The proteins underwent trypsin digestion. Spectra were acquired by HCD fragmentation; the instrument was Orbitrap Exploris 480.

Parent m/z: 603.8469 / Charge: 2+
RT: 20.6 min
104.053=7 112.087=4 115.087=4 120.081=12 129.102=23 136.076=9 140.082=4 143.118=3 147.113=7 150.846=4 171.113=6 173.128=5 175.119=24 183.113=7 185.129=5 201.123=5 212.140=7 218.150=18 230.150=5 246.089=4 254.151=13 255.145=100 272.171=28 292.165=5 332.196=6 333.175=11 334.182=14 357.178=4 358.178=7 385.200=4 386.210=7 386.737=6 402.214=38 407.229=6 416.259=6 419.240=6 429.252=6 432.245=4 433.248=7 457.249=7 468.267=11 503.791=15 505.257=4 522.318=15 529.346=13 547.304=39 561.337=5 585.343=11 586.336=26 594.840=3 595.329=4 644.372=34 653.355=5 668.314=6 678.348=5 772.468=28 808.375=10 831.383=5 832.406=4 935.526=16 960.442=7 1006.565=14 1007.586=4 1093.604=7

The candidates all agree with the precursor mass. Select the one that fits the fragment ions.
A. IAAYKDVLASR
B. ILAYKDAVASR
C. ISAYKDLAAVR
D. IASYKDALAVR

Option: C; peptide: ISAYKDLAAVR.

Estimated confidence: 0.99
Labelled peaks:
imm R-NH3: 112.09
imm Y: 136.08
a2: 173.13
y1: 175.12
b2-H2O: 183.11
b2: 201.12
b3-H2O: 254.15
y7²⁺: 386.74
y4: 416.26
y8²⁺: 468.27
y9²⁺: 503.79
y5: 529.35
y10²⁺: 547.30
precursor-H2O²⁺: 594.84
precursor-NH3²⁺: 595.33
y6: 644.37
b6: 678.35
y7: 772.47
y8: 935.53
y9: 1006.57
y10: 1093.60